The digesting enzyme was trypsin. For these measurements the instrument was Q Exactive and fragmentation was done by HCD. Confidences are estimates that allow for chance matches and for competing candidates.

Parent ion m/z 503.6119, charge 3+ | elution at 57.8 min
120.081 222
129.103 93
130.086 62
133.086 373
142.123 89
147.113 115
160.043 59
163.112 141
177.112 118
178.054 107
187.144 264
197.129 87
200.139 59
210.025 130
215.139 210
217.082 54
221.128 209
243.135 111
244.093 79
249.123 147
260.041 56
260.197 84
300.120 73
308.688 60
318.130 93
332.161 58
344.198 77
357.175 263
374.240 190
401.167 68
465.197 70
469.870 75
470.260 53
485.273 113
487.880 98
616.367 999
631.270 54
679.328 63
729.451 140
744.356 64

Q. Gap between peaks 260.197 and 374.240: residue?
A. Delta = 114.043; match: asparagine (N) (residue mass 114.043).

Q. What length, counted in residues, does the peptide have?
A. A total of 13 residues.

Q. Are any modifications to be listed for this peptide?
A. No, none to report.

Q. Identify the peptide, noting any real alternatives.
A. ITFTTDTILENLK (99%)

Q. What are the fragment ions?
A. 120.08 F immonium, 129.10 y1-H2O, 130.09 y1-NH3, 147.11 y1, 187.14 a2, 197.13 b2-H2O, 215.14 b2, 217.08 internal TD, 221.13 internal TF-CO, 243.14 internal LE, 244.09 internal EN, 249.12 internal TF, 260.20 y2, 300.12 internal TTD-H2O, 308.69 y5(2+), 318.13 internal TTD, 344.20 b3-H2O, 357.18 internal LEN, 374.24 y3, 465.20 internal FTTD, 470.26 internal ILEN, 485.27 y4-H2O, 616.37 y5, 679.33 b6, 729.45 y6

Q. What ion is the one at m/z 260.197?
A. m/z 260.197, ion y2, the last 2 residues (LK), charge 1+.

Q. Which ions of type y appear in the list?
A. y1, y2, y3, y5 and y6.

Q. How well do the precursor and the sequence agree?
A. m/z calculated: 503.6117. Resulting error: +0.3 ppm.